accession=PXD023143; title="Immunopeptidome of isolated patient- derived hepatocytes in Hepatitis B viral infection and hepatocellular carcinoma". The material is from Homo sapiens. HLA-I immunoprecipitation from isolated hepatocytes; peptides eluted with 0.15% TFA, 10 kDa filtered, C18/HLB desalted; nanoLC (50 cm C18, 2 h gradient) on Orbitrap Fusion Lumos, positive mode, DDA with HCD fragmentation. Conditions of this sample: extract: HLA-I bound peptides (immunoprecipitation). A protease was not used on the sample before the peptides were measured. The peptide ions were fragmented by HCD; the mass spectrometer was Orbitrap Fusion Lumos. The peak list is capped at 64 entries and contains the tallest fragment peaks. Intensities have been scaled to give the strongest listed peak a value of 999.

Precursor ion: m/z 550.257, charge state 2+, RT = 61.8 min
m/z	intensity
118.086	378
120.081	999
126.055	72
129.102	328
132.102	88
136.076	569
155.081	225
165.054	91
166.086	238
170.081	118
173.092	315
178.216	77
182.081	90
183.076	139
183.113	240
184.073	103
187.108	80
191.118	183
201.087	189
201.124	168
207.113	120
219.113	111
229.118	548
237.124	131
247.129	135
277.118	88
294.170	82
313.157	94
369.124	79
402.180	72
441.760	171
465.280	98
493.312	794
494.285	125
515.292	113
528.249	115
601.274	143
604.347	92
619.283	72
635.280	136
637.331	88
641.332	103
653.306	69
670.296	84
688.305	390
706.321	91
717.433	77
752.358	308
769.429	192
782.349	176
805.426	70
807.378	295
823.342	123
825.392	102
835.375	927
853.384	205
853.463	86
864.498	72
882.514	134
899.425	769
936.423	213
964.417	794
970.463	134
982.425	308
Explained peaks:
ion	m/z
y(1)	118.086
y(2)	247.129
y(5)	637.331
y(6)	752.358
y(7)	899.425
y(8)	970.463
b(2)	201.087
b(5)	619.283
b(6)	706.321
b(7)	853.384
b(8)	982.425
y(2)-H2O	229.118
b(2)-H2O	183.076
b(5)-H2O	601.274
b(6)-H2O	688.305
b(7)-H2O	835.375
b(8)-H2O	964.417
a(2)	173.092
a(7)	825.392
internal AF-CO	191.118
internal AF	219.113
internal FE	277.118
F immonium	120.081
Call: EAFDRSFEV (0.99)
Mods: none
Elemental formula: C49H70N12O17
Explained intensity: 54%
From protein: L-xylulose reductase (DCXR, Q7Z4W1)
Position in protein: 98-106
Protein's organism: Homo sapiens
Precursor neutral mass: 1098.499 Da
Stretches of unproven order: none